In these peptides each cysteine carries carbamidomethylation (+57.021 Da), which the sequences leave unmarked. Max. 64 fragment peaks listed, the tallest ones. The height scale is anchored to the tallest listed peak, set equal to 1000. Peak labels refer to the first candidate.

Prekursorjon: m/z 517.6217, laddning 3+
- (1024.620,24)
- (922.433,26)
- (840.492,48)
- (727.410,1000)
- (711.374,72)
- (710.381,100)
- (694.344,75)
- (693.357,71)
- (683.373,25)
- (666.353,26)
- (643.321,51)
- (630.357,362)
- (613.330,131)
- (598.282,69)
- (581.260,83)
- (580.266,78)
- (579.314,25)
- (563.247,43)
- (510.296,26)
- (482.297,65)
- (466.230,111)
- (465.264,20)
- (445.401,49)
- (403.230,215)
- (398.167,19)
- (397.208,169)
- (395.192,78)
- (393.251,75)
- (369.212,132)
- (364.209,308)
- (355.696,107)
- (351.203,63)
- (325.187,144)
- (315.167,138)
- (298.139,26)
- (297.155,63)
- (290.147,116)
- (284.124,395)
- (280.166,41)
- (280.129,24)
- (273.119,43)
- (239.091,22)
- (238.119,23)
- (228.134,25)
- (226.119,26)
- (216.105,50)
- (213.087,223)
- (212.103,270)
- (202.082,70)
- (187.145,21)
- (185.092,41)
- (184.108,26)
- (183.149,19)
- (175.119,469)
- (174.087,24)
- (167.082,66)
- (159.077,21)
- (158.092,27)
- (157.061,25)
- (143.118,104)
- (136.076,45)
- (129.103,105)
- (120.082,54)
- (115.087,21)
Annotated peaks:
175.119  y1
290.147  y2
403.230  y3
630.357  y5
727.410  y6
364.209  y6^2+
840.492  y7
1024.620  y9
202.082  b2
315.167  b3
598.282  b6
711.374  b7
158.092  y1-NH3
273.119  y2-NH3
613.330  y5-NH3
710.381  y6-NH3
355.696  y6-NH3^2+
297.155  b3-H2O
298.139  b3-NH3
395.192  b4-NH3
581.260  b6-NH3
693.357  b7-H2O
694.344  b7-NH3
174.087  a2
683.373  a7
184.108  int. PN-CO
185.092  int. PD-CO
212.103  int. PN
213.087  int. PD
228.134  int. NL
284.124  int. PDA
325.187  int. LPN
397.208  int. LPDA
510.296  int. PDALL
Best candidate: NSLPDALLPNLLDR
Estimated confidence: firm, 99%
Modified residues: none
Chemical formula: C68H115N19O22
Calculated monoisotopic mass: 1549.8464 Da
Matched intensity: 78%
Bonds covered: 10 of 13
Source protein: Dedicator of cytokinesis protein 7 (DOCK7, Q96N67)
Protein's organism: Homo sapiens
Neutral mass: 1549.843 Da

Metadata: Sample organism: Homo sapiens. Protein cleavage by trypsin. How were the ions fragmented? By HCD.